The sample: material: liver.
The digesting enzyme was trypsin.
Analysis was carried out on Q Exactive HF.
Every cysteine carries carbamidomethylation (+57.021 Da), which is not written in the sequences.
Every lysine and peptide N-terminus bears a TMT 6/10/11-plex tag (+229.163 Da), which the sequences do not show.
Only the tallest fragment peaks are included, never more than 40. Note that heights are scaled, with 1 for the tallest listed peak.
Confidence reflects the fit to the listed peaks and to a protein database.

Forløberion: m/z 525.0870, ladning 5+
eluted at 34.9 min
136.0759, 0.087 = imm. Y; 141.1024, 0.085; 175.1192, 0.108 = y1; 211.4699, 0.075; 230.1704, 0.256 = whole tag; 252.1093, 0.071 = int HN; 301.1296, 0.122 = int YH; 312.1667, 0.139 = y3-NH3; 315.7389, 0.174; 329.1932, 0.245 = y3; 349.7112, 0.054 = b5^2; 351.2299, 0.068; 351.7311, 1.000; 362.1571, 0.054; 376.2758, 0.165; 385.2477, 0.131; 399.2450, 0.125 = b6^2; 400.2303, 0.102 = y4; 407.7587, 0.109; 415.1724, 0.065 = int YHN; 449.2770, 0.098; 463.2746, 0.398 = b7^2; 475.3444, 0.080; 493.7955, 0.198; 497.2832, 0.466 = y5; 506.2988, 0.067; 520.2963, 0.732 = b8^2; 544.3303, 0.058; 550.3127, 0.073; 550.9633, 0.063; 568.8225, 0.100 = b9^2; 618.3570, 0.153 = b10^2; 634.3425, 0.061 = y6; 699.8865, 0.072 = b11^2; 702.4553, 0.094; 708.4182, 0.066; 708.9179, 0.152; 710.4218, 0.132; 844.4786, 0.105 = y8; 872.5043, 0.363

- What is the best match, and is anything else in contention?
  RPAGSVQNPVYHNQPLHPAPGR (prob. 98%)

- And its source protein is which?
  Epidermal growth factor receptor (Egfr, Q01279), residues 1100 to 1121.